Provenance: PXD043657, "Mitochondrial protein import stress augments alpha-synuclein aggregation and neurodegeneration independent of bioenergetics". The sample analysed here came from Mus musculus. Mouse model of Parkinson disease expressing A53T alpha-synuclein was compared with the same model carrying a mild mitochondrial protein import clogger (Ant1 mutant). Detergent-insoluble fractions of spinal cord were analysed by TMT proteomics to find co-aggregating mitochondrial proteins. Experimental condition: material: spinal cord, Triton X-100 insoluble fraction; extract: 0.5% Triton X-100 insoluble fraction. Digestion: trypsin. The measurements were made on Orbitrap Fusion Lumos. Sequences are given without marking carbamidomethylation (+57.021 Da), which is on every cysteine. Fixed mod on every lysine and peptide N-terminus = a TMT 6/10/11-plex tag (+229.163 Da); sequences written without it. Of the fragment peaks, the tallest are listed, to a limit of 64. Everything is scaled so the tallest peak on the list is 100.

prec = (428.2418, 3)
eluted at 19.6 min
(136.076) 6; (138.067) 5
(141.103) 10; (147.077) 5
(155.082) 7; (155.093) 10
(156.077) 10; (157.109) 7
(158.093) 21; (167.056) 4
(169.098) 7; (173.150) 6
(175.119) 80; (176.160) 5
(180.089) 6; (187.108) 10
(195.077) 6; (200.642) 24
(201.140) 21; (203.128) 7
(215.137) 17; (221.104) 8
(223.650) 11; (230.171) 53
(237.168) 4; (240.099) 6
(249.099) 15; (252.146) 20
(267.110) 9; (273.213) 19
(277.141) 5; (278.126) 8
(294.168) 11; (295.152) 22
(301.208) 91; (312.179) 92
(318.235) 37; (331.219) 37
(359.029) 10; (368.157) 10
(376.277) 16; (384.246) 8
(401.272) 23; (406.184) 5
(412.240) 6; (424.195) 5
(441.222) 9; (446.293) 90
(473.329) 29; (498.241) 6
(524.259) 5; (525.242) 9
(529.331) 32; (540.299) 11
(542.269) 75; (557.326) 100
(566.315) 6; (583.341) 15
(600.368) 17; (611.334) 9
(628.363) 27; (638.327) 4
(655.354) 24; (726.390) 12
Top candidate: AQQAITEHR (almost certain)
Modifications: only the fixed ones
Molecular formula: C51[13C]4H92N17[15N]O17
Bonds covered: 7 of 8
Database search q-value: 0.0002
Source protein: Small ribosomal subunit protein mS26 (Mrps26, Q80ZS3)
Location: 95-103
Species: Mus musculus
Peak identities:
mz,ion
157.109,y1-H2O+
158.093,y1-NH3+
175.119,y1+
215.137,IT internal
230.171,intact tag
249.099,EH-H2O internal
267.110,EH internal
273.213,a1+
294.168,y2-H2O+
295.152,y2-NH3+
301.208,b1+
312.179,y2+
368.157,TEH internal
401.272,a2+
412.240,b2-NH3+
424.195,y3-NH3+
441.222,y3+
524.259,y4-H2O+
525.242,y4-NH3+
529.331,a3+
540.299,b3-NH3+
542.269,y4+
557.326,b3+
600.368,a4+
611.334,b4-NH3+
628.363,b4+
638.327,y5-NH3+
655.354,y5+
726.390,y6+